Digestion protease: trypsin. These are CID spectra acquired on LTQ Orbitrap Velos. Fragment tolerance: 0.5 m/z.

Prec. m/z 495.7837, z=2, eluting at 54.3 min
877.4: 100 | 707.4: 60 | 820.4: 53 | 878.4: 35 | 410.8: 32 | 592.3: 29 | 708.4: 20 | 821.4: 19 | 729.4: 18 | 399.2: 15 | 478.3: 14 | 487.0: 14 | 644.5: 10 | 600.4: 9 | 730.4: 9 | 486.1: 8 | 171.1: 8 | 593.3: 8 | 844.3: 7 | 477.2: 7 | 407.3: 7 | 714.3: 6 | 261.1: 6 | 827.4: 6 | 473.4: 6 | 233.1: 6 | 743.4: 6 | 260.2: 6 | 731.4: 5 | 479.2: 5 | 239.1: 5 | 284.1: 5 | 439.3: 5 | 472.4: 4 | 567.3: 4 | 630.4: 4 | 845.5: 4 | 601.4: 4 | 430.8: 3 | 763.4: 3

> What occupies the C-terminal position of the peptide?
K (lysine).

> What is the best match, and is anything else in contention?
IGLDNAFIK [99%]

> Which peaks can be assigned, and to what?
mz,ion
171.1,b2
260.2,y2
284.1,b3
399.2,b4
407.3,y3
410.8,y7(2+)
439.3,y8(2+)
478.3,y4
479.2,y4 isotope
487.0,p-H2O(2+)
567.3,b6-NH3
592.3,y5
593.3,y5 isotope
707.4,y6
708.4,y6 isotope
714.3,b7-NH3
731.4,b7
820.4,y7
821.4,y7 isotope
827.4,b8-NH3
844.3,b8
845.5,b8 isotope
877.4,y8
878.4,y8 isotope